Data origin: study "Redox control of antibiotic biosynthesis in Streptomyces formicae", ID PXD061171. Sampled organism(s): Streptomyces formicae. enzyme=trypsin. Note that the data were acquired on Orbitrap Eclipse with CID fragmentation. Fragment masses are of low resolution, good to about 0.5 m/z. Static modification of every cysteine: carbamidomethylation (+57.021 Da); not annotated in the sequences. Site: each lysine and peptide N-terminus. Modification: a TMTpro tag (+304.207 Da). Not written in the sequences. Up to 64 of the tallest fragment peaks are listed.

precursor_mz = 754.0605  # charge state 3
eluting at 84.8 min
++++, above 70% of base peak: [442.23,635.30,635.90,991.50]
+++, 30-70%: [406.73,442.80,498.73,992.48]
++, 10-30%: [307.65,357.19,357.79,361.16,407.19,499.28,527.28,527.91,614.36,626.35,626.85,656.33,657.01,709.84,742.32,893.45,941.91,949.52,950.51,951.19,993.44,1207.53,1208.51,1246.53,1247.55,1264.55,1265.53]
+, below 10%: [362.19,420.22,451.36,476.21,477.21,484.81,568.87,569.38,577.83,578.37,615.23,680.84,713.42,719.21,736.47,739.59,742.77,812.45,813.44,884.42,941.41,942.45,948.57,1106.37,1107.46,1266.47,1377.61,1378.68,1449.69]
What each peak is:
361.16	y_2 +WR
476.21	y_3 +D
736.47	y_5 +FI
991.50	y_8 +PGT
1106.37	y_9 +D
1207.53	y_10 +T
1264.55	y_11 +G
1377.61	y_12 +L
420.22	b_1 +N[Deamidated]
477.21	b_2 +G
614.36	b_3 +H
307.65	b_3²⁺
713.42	b_4 +V
357.19	b_4²⁺
812.45	b_5 +V
406.73	b_5²⁺
442.23	b_6²⁺ +A
498.73	b_7²⁺ +L
527.28	b_8²⁺ +G
577.83	b_9²⁺ +T
635.30	b_10²⁺ +D
893.45	b_15²⁺
950.51	b_16²⁺ +D
719.21	y_5-NH3
1246.53	y_11-H2O
1247.55	y_11-NH3
568.87	b_9-H2O²⁺
626.35	b_10-H2O²⁺
941.41	b_16-H2O²⁺
362.19	y_2+i
615.23	b_3+i
1208.51	y_10+i
1378.68	y_12+i
Rank 1: N[Deamidated]GHVVALGTDPGTFIDWR
Match confidence: 98%
Alternatives: n/a
PTMs: deamidation on N1; Molecular formula: C96[13C]7H155N25[15N]2O30; Error: -0.5 ppm; Explained intensity: 52%; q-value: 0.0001